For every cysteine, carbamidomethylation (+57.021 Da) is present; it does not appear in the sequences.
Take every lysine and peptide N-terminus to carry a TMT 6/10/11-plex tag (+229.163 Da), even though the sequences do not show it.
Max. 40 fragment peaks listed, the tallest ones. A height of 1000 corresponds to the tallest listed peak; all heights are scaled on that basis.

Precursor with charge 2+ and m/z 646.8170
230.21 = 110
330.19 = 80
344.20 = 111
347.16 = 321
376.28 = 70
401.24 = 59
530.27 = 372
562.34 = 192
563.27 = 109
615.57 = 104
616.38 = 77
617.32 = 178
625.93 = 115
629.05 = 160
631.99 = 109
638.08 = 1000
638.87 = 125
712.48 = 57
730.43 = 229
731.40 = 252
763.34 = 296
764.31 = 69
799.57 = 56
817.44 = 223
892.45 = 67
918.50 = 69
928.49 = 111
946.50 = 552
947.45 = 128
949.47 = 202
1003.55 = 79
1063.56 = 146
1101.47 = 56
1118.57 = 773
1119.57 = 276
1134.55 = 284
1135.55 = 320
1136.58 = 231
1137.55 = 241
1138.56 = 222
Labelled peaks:
y_3 347.16
y_5 563.27
y_7 763.34
y_8 892.45
y_9 949.47
b_1 344.20
b_2 401.24
b_3 530.27
b_4 617.32
b_5 730.43
b_6 817.44
b_7 946.50
b_8 1003.55
b_9 1118.57
y_3-NH3 330.19
b_5-H2O 712.48
b_6-H2O 799.57
b_7-H2O 928.49
b_9-NH3 1101.47
a_7 918.50
parent-H2O^2+ 638.08
y_7 isotope 764.31
b_7 isotope 947.45
b_9 isotope 1119.57
Sequence: NGESLSEGDR - 99%
Elemental formula: C48[13C]4H86N15[15N]O22
Calculated monoisotopic mass: 1291.6207 Da
Precursor error: -1.0 ppm
Backbone bonds with an ion: 9 of 9
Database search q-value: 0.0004
Order not fixed by the main ion series: none

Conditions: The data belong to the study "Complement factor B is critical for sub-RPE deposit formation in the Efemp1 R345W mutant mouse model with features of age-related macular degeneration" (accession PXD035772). The specimen is from Mus musculus. Enzymatic digestion was performed using trypsin. Instrument = Orbitrap Fusion Lumos; fragmentation = CID. Fragment m/z values are accurate only to about 0.5.